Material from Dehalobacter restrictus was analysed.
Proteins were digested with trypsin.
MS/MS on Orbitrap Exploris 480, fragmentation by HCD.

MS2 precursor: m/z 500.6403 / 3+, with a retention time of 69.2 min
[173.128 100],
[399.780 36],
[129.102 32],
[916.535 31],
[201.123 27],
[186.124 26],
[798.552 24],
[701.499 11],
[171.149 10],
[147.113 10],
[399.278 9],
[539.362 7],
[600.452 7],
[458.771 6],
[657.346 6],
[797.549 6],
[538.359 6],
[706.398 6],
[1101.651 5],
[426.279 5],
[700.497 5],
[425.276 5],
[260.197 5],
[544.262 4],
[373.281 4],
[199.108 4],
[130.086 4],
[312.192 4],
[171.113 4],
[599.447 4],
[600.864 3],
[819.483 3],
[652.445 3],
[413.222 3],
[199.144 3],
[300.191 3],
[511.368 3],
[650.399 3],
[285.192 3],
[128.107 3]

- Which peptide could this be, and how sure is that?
  1) SLVVGKPLAMMLLK | firm, 99%

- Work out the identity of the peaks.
  129.102 -> y1-H2O, 130.086 -> y1-NH3, 147.113 -> y1, 171.149 -> int. VV-CO, 173.128 -> a2, 186.124 -> int. GK, 199.144 -> int. VV, 201.123 -> b2, 260.197 -> y2, 285.192 -> int. VGK, 300.191 -> b3, 373.281 -> y3, 413.222 -> int. PLAM, 458.771 -> y8 2+, 544.262 -> int. PLAMM, 600.864 -> y11 2+, 650.399 -> y12 2+, 657.346 -> int. PLAMML, 706.398 -> y6, 819.483 -> y7, 916.535 -> y8, 1101.651 -> y10

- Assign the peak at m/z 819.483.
  The signal at m/z 819.483 is annotated y7: the last 7 residues (LAMMLLK), charge 1+.

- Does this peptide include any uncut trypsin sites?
  No missed sites.

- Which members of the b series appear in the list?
  b2 and b3.